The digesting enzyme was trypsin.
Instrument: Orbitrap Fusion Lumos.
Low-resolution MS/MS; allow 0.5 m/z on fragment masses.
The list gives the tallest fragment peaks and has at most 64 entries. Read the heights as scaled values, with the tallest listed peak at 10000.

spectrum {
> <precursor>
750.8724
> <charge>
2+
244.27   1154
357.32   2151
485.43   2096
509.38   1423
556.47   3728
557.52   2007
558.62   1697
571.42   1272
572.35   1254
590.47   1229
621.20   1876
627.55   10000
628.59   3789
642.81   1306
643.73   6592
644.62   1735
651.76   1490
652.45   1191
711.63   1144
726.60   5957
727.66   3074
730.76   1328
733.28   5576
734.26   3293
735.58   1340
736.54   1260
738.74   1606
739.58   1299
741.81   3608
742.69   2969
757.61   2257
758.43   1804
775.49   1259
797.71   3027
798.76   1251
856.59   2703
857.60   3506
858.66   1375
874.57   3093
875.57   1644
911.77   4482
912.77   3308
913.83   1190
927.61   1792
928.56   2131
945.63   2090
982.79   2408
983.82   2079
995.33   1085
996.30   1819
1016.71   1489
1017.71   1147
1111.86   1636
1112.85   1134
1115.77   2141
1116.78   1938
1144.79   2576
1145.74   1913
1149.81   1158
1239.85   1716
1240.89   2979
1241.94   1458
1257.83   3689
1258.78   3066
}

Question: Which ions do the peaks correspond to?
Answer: 244.27 -> y_2+; 357.32 -> y_3+; 485.43 -> y_4+; 556.47 -> y_5+; 590.47 -> b_5+; 621.20 -> y_12++; 627.55 -> y_6+; 628.59 -> y_6+ isotope; 726.60 -> y_7+; 727.66 -> y_7+ isotope; 741.81 -> p-H2O++; 775.49 -> b_7+; 797.71 -> y_8+; 798.76 -> y_8+ isotope; 856.59 -> b_8-H2O+; 874.57 -> b_8+; 875.57 -> b_8+ isotope; 911.77 -> y_9+; 912.77 -> y_9+ isotope; 927.61 -> b_9-H2O+; 928.56 -> b_9-NH3+; 945.63 -> b_9+; 982.79 -> y_10+; 1016.71 -> b_10+; 1017.71 -> b_10+ isotope; 1111.86 -> y_11+; 1112.85 -> y_11+ isotope; 1144.79 -> b_11+; 1145.74 -> b_11+ isotope; 1239.85 -> b_12-H2O+; 1240.89 -> y_12+; 1241.94 -> y_12+ isotope; 1257.83 -> b_12+; 1258.78 -> b_12+ isotope

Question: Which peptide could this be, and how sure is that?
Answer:
#1 EMEEANAVAAQLPK [99%]